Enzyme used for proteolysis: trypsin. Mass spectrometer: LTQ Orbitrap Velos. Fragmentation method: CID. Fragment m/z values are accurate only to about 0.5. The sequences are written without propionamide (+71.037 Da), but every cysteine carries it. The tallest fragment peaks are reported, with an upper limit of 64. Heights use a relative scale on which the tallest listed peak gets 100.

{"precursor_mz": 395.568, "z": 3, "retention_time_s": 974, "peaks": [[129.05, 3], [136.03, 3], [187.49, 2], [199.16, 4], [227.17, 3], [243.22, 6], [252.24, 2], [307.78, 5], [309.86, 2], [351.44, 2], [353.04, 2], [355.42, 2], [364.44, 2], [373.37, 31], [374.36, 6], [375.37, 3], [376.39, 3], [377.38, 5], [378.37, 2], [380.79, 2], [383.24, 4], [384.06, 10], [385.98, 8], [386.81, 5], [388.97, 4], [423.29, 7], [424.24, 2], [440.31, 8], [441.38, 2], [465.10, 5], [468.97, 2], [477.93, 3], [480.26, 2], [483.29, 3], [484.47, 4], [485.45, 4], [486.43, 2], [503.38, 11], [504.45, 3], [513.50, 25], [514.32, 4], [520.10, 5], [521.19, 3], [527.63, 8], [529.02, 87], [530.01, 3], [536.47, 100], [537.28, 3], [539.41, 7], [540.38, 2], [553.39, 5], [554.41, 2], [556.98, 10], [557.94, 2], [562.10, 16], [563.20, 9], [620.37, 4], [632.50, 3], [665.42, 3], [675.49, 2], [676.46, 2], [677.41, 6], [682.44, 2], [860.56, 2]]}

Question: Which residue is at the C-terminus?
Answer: That is lysine (K).

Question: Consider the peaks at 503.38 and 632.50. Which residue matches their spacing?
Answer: Peak-to-peak difference 129.12; matches glutamate (E), residue mass 129.04.

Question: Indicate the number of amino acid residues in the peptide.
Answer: Its length is 10 residues.

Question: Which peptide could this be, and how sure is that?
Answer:
1. KPVDIEEVKK (99%)

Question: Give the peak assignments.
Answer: 373.37 [y6 2+] | 423.29 [b4-NH3] | 424.24 [b4-NH3 13C] | 440.31 [b4] | 441.38 [b4 13C] | 503.38 [y4] | 504.45 [y4 13C] | 529.02 [y9 2+] | 553.39 [b5] | 554.41 [b5 13C] | 632.50 [y5] | 682.44 [b6] | 860.56 [y7]

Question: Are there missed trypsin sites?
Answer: 1 left uncut: after K9.